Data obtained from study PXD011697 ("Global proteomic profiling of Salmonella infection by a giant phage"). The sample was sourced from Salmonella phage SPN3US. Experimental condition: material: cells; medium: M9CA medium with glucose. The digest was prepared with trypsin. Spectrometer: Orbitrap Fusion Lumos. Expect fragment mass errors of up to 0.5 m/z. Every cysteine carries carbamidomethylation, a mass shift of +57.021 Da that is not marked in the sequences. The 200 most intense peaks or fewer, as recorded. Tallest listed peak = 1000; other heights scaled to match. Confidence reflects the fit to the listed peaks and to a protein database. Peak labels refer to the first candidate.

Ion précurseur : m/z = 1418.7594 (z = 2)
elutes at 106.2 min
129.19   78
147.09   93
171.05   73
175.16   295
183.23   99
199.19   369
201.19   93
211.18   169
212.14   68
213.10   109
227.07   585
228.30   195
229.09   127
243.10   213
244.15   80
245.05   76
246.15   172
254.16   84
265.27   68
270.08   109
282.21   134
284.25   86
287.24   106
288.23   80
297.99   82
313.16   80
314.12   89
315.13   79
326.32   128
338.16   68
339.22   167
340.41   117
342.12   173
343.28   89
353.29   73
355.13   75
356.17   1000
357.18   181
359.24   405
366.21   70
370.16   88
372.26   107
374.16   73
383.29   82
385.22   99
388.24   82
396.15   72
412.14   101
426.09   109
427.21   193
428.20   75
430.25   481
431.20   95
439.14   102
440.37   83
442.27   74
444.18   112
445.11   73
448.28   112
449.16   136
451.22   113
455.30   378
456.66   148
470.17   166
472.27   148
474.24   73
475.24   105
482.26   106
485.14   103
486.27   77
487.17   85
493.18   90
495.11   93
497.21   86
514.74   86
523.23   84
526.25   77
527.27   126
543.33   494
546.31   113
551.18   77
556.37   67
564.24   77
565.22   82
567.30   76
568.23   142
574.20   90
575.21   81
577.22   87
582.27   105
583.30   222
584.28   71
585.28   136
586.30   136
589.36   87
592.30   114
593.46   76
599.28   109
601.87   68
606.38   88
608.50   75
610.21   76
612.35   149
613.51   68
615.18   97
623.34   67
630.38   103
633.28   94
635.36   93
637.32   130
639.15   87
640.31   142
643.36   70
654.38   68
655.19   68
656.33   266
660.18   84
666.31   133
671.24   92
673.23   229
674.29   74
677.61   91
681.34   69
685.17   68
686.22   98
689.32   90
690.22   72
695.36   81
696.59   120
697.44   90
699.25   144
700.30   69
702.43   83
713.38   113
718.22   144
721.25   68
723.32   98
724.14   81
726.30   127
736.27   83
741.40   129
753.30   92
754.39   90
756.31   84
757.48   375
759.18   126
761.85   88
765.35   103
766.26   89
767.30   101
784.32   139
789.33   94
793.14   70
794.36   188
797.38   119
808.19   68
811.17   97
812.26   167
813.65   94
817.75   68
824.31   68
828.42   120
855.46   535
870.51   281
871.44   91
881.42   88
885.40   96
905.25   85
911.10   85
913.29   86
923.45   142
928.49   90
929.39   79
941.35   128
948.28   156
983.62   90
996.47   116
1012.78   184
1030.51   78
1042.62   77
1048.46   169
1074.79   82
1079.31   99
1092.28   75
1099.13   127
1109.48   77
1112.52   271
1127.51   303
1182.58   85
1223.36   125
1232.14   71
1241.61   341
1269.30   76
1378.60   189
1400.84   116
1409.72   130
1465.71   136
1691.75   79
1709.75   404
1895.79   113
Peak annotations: 175.16 is y1, 246.15 is y2, 359.24 is y3, 430.25 is y4, 543.33 is y5, 656.33 is y6, 757.48 is y7, 870.51 is y8, 983.62 is y9, 1112.52 is y10, 1241.61 is y11, 1378.60 is y12, 1465.71 is y13, 1709.75 is y15, 855.46 is y15²⁺, 1895.79 is y17, 227.07 is b2, 356.17 is b3, 455.30 is b4, 583.30 is b5, 640.31 is b6, 741.40 is b7, 812.26 is b8, 941.35 is b9, 1127.51 is b11, 412.14 is y4-H2O, 526.25 is y5-NH3, 338.16 is b3-H2O, 565.22 is b5-H2O, 623.34 is b6-NH3, 723.32 is b7-H2O, 794.36 is b8-H2O, 923.45 is b9-H2O, 1109.48 is b11-H2O, 199.19 is a2, 427.21 is a4, 612.35 is a6, 713.38 is a7, 784.32 is a8, 1409.72 is prec-H2O²⁺, 357.18 is b3+i, 431.20 is y4+i, 584.28 is b5+i, 871.44 is y8+i
Candidates:
  IIEVQGTAEGEPFSHEELLTLLALAR, firm, 99%
Modifications: none; Error: +0.9 ppm; Backbone bonds with an ion: 22 of 25; Observed mass: 2835.504 Da; Residues the ladder does not order: G10-E11, P12-F13